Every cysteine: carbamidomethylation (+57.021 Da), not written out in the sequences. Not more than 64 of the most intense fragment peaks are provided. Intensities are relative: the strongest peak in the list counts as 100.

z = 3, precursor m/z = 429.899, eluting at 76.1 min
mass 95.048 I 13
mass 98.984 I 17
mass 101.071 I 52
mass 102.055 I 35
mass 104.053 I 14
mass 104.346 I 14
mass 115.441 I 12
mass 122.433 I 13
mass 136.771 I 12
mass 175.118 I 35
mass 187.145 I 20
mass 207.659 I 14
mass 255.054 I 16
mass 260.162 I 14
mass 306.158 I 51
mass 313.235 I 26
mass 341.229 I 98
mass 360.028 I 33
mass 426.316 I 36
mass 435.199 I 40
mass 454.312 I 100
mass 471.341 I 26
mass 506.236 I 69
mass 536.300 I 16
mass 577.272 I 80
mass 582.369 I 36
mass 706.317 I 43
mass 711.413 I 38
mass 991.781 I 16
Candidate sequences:
- RALLQEAAEMR, confident
Modifications: none
Molecular formula: C53H94N18O17S
Backbone bonds with an ion: 8 of 10
Precursor neutral mass: 1286.675 Da
Order not shown by the fragments: R1-L3
Annotated peaks: 175.118 -> y1; 306.158 -> y2; 435.199 -> y3; 506.236 -> y4; 577.272 -> y5; 706.317 -> y6; 341.229 -> b3; 454.312 -> b4; 582.369 -> b5; 711.413 -> b6; 313.235 -> a3; 426.316 -> a4; 101.071 -> Imm-Q; 102.055 -> Imm-E; 104.053 -> Imm-M

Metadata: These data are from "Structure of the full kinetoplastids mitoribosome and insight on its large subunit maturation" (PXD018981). Species in the dataset: Leishmania tarentolae and Trypanosoma cruzi cruzi. The proteins underwent trypsin digestion. The instrument in this experiment was Q Exactive.